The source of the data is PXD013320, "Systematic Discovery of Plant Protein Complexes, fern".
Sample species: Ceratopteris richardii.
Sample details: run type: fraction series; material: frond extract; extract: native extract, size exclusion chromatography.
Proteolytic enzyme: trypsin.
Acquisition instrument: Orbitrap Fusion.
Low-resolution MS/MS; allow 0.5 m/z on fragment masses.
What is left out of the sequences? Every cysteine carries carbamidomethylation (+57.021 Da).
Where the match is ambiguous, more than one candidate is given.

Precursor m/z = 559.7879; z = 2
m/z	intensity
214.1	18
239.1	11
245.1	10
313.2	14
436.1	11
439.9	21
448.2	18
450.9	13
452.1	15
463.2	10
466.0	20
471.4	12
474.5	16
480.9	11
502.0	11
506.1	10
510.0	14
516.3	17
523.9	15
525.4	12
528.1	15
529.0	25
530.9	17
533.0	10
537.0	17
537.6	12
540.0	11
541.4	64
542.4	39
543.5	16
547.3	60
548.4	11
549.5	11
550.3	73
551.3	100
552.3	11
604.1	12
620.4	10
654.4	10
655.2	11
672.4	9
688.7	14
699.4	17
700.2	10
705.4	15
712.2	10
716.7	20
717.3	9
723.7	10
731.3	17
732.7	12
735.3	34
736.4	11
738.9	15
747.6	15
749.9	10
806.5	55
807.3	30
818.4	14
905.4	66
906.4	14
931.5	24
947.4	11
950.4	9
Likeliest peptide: VNVADALDSSK
Certainty: firm
Molecular formula: C46H79N13O19
Precursor error: -0.2 ppm
Bonds covered: 6 of 10
Organism: Ceratopteris richardii
Order not fixed by the main ion series: V1-N2, D8-K11
Matched peaks:
214.1	18	b2
239.1	11	?
245.1	10	?
313.2	14	b3
436.1	11	y4
439.9	21	?
448.2	18	?
450.9	13	?
452.1	15	?
463.2	10	?
466.0	20	?
471.4	12	?
474.5	16	?
480.9	11	?
502.0	11	?
506.1	10	?
510.0	14	?
516.3	17	?
523.9	15	?
525.4	12	?
528.1	15	?
529.0	25	?
530.9	17	?
533.0	10	?
537.0	17	?
537.6	12	?
540.0	11	?
541.4	64	?
542.4	39	?
543.5	16	?
547.3	60	?
548.4	11	?
549.5	11	y5
550.3	73	p-H2O(2+)
551.3	100	?
552.3	11	?
604.1	12	?
620.4	10	y6
654.4	10	?
655.2	11	?
672.4	9	?
688.7	14	?
699.4	17	?
700.2	10	?
705.4	15	?
712.2	10	?
716.7	20	?
717.3	9	?
723.7	10	?
731.3	17	?
732.7	12	?
735.3	34	y7
736.4	11	y7 M+1
738.9	15	?
747.6	15	?
749.9	10	?
806.5	55	y8
807.3	30	y8 M+1
818.4	14	?
905.4	66	y9
906.4	14	y9 M+1
931.5	24	?
947.4	11	?
950.4	9	?